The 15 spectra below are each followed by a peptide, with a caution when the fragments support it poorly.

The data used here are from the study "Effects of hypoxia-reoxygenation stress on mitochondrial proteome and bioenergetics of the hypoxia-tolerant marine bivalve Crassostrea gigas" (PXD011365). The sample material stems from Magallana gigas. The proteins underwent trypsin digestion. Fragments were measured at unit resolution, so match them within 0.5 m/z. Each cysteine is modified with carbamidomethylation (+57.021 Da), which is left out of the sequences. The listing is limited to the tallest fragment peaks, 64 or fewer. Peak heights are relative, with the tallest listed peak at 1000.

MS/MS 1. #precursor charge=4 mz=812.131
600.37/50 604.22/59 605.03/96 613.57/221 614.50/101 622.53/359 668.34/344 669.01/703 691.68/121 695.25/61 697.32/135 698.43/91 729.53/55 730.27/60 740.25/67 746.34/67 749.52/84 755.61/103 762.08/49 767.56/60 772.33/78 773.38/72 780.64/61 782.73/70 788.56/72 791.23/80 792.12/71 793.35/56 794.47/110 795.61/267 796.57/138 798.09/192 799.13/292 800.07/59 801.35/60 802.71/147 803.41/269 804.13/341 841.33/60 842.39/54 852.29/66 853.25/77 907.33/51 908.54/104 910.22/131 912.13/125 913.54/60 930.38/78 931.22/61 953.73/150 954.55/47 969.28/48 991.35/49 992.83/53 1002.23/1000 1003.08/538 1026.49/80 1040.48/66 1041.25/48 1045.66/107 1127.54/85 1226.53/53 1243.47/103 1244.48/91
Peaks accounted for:
841.33 → y8
795.61 → y15++
953.73 → y18++
668.34 → y19+++
1045.66 → y20++
600.37 → b5
697.32 → b6
1243.47 → b11
622.53 → b11++
802.71 → b22+++
794.47 → b7-H2O
910.22 → y17++ or b8-NH3
1002.23 → y19++ or y28+++
1244.48 → b11 isotope
Interpretation: QIRDSPDDDNSPSN[+0.9840]NVQTIHVAPTDNAAPR (0.25); alternatively QIRDSPDDDNSPSNNVQTIHVAPTDN[+0.9840]AAPR (0.20); alternatively QIRDSPDDDNSPSNN[+0.9840]VQTIHVAPTDNAAPR (0.20); alternatively QIRDSPDDDNSPSNNVQ[+0.9840]TIHVAPTDNAAPR (0.15)
The site of the modification is ambiguous.

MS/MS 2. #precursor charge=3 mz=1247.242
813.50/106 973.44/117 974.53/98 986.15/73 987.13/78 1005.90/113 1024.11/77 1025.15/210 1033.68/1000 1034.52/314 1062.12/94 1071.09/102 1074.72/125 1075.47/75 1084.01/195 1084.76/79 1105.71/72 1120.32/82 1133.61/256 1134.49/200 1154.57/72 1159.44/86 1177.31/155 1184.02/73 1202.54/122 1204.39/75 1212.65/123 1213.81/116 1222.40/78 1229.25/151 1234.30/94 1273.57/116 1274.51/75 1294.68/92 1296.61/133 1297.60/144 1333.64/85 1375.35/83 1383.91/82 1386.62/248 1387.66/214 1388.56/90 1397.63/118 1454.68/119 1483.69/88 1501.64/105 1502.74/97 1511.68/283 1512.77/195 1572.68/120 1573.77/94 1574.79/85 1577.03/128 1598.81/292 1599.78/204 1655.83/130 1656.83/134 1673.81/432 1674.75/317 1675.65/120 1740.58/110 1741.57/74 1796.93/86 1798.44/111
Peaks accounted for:
813.50 → y9
973.44 → y10
1133.61 → y11
1296.61 → y12
1397.63 → y13
1511.68 → y15
1598.81 → y16
1033.68 → y20++
1084.01 → y21++
1177.31 → y23++
1202.54 → b11
1273.57 → b12
1386.62 → b13
1501.64 → b14
1572.68 → b15
1673.81 → b16
1071.09 → b20++
1383.91 → b26++
1740.58 → b34++
1796.93 → b35++
1655.83 → b16-H2O
1062.12 → b20-H2O++
1105.71 → b21-H2O++
1294.68 → b25-H2O++
1134.49 → y11 isotope
1274.51 → b12 isotope
1387.66 → b13 isotope
1502.74 → b14 isotope
1512.77 → y15 isotope
1573.77 → b15 isotope
1599.78 → y16 isotope
1656.83 → b16-H2O isotope
1674.75 → b16 isotope
Interpretation: GDLGTSYHGWQAIDATPQELSGGTYCCGPASVAAIK with an M+1 precursor (0.80); alternatively GDLGTSYHGWQAIDATPQ[+0.9840]ELSGGTYCCGPASVAAIK (0.05)
Either deamidation, or the instrument picked a heavier isotope.

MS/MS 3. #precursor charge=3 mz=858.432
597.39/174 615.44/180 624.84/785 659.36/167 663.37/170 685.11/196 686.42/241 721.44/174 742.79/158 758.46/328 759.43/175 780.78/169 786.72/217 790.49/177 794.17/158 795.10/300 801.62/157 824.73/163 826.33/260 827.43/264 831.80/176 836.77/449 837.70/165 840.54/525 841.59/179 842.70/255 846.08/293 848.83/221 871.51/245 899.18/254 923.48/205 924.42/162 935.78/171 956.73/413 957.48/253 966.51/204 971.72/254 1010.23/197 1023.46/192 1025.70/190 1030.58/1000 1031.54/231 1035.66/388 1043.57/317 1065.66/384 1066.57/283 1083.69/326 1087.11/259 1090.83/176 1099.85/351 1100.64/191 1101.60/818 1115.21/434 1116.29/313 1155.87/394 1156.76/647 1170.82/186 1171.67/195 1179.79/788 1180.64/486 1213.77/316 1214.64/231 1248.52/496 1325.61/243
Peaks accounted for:
659.36 → y5
758.46 → y6
871.51 → y7
836.77 → y14++
1065.66 → y18++
1115.21 → y19++
1179.79 → y20++
795.10 → b14++
957.48 → b17++
1083.69 → b19++
1213.77 → b21++
721.44 → b13-H2O++
759.43 → y6 isotope
Interpretation: TLEVDVEDRADTDELLVHDFLK with an M+1 precursor (0.99)

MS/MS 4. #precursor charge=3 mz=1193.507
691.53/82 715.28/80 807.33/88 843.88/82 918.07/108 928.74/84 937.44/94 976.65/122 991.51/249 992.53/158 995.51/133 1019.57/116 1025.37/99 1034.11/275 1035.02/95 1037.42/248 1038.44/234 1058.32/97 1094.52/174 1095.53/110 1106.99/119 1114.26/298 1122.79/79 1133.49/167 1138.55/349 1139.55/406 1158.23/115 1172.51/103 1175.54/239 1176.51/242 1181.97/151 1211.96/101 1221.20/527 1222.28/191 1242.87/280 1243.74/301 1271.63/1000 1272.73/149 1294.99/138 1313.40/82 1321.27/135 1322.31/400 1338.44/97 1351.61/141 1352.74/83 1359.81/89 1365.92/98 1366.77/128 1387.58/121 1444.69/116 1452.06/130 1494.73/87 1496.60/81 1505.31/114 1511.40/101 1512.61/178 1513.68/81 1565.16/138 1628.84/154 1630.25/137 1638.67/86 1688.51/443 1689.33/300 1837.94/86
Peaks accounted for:
691.53 → y7
991.51 → y10
1138.55 → y11
1366.77 → y13
1628.84 → y15
1271.63 → y23++
1322.31 → y24++
1037.42 → b9
1094.52 → b10
1351.61 → b12
1106.99 → b19++
1221.20 → b21++
1638.67 → b29++
1688.51 → b30++
1565.16 → b28-H2O++
992.53 → y10 isotope
1095.53 → b10 isotope
1352.74 → b12 isotope
Interpretation: M[+15.9949]EGPTCMITGPCCPNDIDFN[+0.9840]IFGQDGTTEVGK (0.65); alternatively M[+15.9949]EGPTCMITGPCCPNDIDFNIFGQ[+0.9840]DGTTEVGK (0.10)
The site of the modification is ambiguous.

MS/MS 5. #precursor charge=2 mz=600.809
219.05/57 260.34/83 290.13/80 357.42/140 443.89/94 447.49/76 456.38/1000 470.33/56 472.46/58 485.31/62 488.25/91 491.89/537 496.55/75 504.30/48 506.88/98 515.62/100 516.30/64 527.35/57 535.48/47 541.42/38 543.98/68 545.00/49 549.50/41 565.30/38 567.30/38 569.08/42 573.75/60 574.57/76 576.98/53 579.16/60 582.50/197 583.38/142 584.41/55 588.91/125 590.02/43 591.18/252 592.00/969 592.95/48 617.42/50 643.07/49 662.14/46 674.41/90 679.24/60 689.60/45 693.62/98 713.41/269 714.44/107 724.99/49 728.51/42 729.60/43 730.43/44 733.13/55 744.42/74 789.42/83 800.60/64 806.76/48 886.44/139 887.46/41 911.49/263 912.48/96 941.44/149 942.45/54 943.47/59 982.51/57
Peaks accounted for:
260.34 → y2
504.30 → y4
617.42 → y5
674.41 → y6
789.42 → y7
886.44 → y8
443.89 → y8++
943.47 → y9
527.35 → b6
941.44 → b10
506.88 → y10-H2O++
567.30 → b7-NH3
592.00 → parent-H2O++
887.46 → y8 isotope
942.45 → b10 isotope
Interpretation: LGSGPN[+0.9840]GIEDIK (0.98)

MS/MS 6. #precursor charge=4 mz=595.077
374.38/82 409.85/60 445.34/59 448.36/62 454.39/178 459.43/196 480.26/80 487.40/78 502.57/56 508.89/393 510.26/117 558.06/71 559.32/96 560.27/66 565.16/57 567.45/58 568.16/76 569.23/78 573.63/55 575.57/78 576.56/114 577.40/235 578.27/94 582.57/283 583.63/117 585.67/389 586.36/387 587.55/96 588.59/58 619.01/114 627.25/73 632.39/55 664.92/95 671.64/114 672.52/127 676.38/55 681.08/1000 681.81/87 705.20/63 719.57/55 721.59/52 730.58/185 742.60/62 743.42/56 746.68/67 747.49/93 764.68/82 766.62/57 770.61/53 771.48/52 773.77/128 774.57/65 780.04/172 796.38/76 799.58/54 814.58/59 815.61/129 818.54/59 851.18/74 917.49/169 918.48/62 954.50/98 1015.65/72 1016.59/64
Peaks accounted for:
632.39 → y11++
681.08 → y12++
730.58 → y13++
780.04 → y14++
815.61 → y15++
851.18 → y16++
577.40 → b5
676.38 → b6
747.49 → b7
374.38 → b7++
818.54 → b8
459.43 → b9++
508.89 → b10++
559.32 → b5-H2O
454.39 → y4-H2O or y12+++
917.49 → b9 or b17++
578.27 → b5 isotope
Interpretation: KGDLYVAAVVPVYNKDTADPLK with an M+1 precursor (0.90)

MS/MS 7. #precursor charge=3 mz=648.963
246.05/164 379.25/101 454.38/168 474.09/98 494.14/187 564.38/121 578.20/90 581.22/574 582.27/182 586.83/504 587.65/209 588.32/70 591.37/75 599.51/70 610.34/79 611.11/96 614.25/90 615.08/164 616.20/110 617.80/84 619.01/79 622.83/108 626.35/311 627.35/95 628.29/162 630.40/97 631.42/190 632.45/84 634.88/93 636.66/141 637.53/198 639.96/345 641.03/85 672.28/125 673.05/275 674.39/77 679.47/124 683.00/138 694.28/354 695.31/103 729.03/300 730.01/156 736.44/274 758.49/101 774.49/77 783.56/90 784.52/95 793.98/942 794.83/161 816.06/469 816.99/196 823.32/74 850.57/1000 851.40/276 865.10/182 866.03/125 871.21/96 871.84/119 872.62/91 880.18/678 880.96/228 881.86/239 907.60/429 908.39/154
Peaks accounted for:
379.25 → y3
494.14 → y4
581.22 → y5
694.28 → y6
823.32 → y7
679.47 → y12++
736.44 → y13++
793.98 → y14++
850.57 → y15++
907.60 → y16++
246.05 → b2
474.09 → b4
588.32 → b5
774.49 → b7
626.35 → b11++
683.00 → b12++
582.27 → y5 isotope
695.31 → y6 isotope
Interpretation: MNIDNADGKYEISDFGR (0.99)

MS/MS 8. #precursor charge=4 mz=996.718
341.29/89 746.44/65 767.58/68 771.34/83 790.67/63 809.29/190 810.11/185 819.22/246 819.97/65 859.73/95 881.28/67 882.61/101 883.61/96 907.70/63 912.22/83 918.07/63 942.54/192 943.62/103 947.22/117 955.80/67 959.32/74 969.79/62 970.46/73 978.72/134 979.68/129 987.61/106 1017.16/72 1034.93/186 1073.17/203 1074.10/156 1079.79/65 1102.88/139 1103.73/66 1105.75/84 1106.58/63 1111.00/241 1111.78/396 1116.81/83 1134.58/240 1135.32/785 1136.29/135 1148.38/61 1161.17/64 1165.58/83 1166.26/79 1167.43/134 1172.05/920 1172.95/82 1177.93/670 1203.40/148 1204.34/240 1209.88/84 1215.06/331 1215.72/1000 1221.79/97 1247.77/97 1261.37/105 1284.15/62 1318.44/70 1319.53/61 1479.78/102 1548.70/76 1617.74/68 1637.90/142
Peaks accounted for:
942.54 → y9
1105.75 → y10
819.22 → y15++
1102.88 → y20++
1034.93 → y28+++
1073.17 → y29+++
1135.32 → y31+++
1177.93 → y32+++
341.29 → b4
767.58 → b8
882.61 → b9
1116.81 → b21++
1318.44 → b25++
1165.58 → b22-H2O++
1261.37 → y23++ or b24++
943.62 → y9 isotope
1106.58 → y10 isotope
Interpretation: LGGILQANDGNCHLDSN[+0.9840]GMYTDSSNKDYPSLSQIAVK (0.45); alternatively LGGILQANDGNCHLDSNGMYTDSSN[+0.9840]KDYPSLSQIAVK (0.10); alternatively LGGILQANDGNCHLDSNGMYTDSSNKDYPSLSQ[+0.9840]IAVK (0.10); alternatively LGGILQANDGNCHLDSNGMYTDSSNKDYPSLSQIAVK with an M+1 precursor (0.05)

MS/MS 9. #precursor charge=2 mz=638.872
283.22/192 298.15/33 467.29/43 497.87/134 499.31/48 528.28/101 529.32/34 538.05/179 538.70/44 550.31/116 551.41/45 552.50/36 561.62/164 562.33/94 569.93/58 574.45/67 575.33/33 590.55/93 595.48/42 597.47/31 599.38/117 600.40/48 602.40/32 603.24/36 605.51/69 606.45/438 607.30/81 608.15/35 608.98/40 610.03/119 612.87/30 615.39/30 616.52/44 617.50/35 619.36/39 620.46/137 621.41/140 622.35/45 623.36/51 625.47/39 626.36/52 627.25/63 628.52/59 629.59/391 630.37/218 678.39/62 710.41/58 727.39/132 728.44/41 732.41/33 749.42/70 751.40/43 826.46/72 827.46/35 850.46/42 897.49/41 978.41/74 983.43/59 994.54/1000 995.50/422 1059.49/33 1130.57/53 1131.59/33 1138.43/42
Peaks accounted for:
528.28 → y6
599.38 → y7
727.39 → y8
826.46 → y9
897.49 → y10
994.54 → y11
497.87 → y11++
562.33 → y12++
590.55 → y13++
283.22 → b3
550.31 → b6
678.39 → b7
749.42 → b8
1059.49 → b12
1130.57 → b13
710.41 → y8-NH3
732.41 → b8-NH3
629.59 → parent-H2O++
529.32 → y6 isotope
551.41 → b6 isotope
600.40 → y7 isotope
728.44 → y8 isotope
827.46 → y9 isotope
995.50 → y11 isotope
1131.59 → b13 isotope
Interpretation: PGKPAVQAPAAAAK (0.99)

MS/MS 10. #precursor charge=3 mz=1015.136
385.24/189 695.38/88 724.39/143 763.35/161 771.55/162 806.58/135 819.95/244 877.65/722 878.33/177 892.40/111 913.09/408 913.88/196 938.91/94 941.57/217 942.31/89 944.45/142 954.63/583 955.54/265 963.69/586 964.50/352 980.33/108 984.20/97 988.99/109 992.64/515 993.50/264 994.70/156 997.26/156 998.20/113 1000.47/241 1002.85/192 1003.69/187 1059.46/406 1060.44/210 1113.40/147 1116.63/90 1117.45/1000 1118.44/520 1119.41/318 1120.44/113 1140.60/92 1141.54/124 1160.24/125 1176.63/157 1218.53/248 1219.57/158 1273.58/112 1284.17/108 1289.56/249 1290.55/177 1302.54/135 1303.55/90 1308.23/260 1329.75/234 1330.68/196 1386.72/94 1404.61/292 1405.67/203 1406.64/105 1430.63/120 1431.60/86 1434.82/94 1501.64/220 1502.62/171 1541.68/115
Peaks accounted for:
763.35 → y7
892.40 → y8
1117.45 → y10
1218.53 → y11
1289.56 → y12
1404.61 → y13
1541.68 → y14
771.55 → y14++
992.64 → y18++
1160.24 → y21++
1329.75 → y24++
385.24 → b3
724.39 → b6
944.45 → b8
1059.46 → b9
1116.63 → b10
1302.54 → b11
1430.63 → b12
1501.64 → b13
819.95 → b14++
877.65 → b15++
913.09 → b16++
1140.60 → b20++
1284.17 → b23++
954.63 → b17-H2O++
963.69 → b17++ or y17++
1434.82 → b26++ or y26-H2O++
1060.44 → b9 isotope
1118.44 → y10 isotope
1290.55 → y12 isotope
1303.55 → b11 isotope
1405.67 → y13 isotope
1431.60 → b12 isotope
1502.62 → b13 isotope
Interpretation: RLDLPEGYDGWQAHDATPQEASEGIMR with an M+1 precursor (0.60); alternatively RLDLPEGYDGWQ[+0.9840]AHDATPQEASEGIMR (0.25)
Either deamidation, or the instrument picked a heavier isotope.

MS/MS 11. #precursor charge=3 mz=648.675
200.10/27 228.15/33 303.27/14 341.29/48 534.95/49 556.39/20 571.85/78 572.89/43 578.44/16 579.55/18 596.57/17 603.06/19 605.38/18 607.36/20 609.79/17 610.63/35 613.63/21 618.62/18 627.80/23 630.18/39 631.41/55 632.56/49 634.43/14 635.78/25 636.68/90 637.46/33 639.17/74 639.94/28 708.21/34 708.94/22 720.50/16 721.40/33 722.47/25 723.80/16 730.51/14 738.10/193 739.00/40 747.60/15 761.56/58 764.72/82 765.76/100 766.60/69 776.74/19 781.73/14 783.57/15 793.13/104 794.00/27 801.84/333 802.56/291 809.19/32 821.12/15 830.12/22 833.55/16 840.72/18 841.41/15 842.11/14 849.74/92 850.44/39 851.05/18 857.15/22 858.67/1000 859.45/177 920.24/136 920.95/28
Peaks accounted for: no assignments
Interpretation: unidentified

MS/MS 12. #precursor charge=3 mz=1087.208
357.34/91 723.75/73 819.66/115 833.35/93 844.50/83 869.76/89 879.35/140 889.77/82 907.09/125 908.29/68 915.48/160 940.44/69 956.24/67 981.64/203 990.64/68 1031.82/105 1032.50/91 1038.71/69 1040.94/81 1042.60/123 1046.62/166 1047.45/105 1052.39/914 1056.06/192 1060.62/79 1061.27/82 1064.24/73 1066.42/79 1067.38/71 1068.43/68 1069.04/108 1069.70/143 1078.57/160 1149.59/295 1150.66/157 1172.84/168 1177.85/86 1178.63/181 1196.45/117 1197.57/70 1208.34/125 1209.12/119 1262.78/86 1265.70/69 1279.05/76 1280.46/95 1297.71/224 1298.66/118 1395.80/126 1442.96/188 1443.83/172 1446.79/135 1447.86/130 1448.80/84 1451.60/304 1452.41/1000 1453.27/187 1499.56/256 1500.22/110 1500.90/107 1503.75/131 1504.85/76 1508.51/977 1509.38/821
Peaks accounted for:
357.34 → y3
844.50 → y7
915.48 → y8
1078.57 → y9
1149.59 → y10
1262.78 → y11
1446.79 → y13
723.75 → y13++
1503.75 → y14
981.64 → y18++
1032.50 → y19++
940.44 → b8
1197.57 → b10
879.35 → b15++
956.24 → b17++
1056.06 → b19++
1395.80 → b25++
1452.41 → b26++
1508.51 → b27++
1060.62 → y9-H2O
990.64 → b18-H2O++
1500.22 → b27-NH3++ or b27-H2O++
1150.66 → y10 isotope
1447.86 → y13 isotope
1504.85 → y14 isotope
Interpretation: NLN[+0.9840]SHLEMQETPFLTGPSLAYADCVLLPK (0.45); alternatively N[+0.9840]LNSHLEMQETPFLTGPSLAYADCVLLPK (0.40); alternatively NLNSHLEMQ[+0.9840]ETPFLTGPSLAYADCVLLPK (0.05)
The site of the modification is ambiguous.

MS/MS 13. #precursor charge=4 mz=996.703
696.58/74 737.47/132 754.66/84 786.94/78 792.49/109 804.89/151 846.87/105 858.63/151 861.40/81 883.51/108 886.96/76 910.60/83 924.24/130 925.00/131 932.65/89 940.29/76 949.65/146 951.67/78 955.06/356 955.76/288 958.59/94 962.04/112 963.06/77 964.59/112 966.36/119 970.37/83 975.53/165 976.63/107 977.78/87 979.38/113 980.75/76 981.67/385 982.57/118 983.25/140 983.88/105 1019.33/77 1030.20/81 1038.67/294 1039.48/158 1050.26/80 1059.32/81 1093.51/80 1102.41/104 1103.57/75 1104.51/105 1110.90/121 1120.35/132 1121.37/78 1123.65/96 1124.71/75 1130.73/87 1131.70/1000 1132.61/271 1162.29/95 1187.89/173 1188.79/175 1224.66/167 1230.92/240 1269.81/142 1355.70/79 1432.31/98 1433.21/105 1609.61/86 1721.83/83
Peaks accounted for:
737.47 → y13++
981.67 → y17++
1131.70 → y19++
1188.79 → y20++
955.76 → y24+++
1019.33 → b9
1120.35 → b10
1721.83 → b15
1102.41 → b10-H2O
1103.57 → b10-H2O isotope
1121.37 → b10 isotope
Interpretation: FQYSEYGGSTPDLYIWNDMNEPSVFN[+0.9840]GPEITFHK (0.45); alternatively FQYSEYGGSTPDLYIWNDMNEPSVFNGPEITFHK with an M+1 precursor (0.40)
Either deamidation, or the instrument picked a heavier isotope.

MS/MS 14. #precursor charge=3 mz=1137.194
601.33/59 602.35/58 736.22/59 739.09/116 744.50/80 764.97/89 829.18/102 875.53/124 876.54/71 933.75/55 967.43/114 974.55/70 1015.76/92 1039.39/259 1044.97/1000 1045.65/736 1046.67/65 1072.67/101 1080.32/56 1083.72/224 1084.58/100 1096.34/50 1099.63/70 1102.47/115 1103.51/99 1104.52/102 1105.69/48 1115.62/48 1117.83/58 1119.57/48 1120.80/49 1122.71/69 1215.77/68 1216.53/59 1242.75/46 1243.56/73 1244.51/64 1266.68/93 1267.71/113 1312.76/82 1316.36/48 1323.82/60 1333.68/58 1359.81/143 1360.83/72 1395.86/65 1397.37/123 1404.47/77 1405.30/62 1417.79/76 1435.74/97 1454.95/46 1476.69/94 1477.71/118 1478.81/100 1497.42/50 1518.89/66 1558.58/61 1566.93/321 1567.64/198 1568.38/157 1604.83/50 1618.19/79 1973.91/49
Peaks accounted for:
744.50 → y6
875.53 → y7
974.55 → y8
1266.68 → y10
1476.69 → y12
739.09 → y12++
1604.83 → y13
1083.72 → y18++
1417.79 → y24++
1518.89 → y26++
1566.93 → y27++
1044.97 → y27+++
1099.63 → y28+++
1115.62 → b10
967.43 → b17++
1015.76 → b18++
1072.67 → b19++
1333.68 → b23++
1618.19 → b28++
876.54 → y7 isotope
Interpretation: LYPSDDSTVHQ[+0.9840]PGEYDQPLYEVMQEALQR (0.70); alternatively LYPSDDSTVHQPGEYDQ[+0.9840]PLYEVMQEALQR (0.10); alternatively LYPSDDSTVHQPGEYDQPLYEVMQEALQR with an M+1 precursor (0.10)

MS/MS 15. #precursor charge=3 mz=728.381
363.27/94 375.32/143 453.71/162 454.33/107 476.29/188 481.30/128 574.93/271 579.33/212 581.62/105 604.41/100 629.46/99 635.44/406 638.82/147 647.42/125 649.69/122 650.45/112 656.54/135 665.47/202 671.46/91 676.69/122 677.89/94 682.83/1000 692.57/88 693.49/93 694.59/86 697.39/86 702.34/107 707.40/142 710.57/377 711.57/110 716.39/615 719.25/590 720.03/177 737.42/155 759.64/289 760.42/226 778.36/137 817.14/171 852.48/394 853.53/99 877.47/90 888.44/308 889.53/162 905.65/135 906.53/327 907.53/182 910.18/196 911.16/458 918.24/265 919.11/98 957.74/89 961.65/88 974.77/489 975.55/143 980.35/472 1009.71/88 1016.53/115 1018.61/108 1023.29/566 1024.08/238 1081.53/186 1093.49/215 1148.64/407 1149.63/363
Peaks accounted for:
481.30 → y4
707.40 → y6
1148.64 → y10
574.93 → y10++
638.82 → y11++
759.64 → y13++
817.14 → y14++
918.24 → y16++
974.77 → y17++
1023.29 → y18++
682.83 → y18+++
665.47 → b6
778.36 → b7
906.53 → b8
961.65 → b17++
1018.61 → b18++
647.42 → b6-H2O
888.44 → b8-H2O
889.53 → b8-H2O isotope
907.53 → b8 isotope
1149.63 → y10 isotope
Interpretation: HPISDDIQKPTGWLIGYNK with an M+1 precursor (0.99)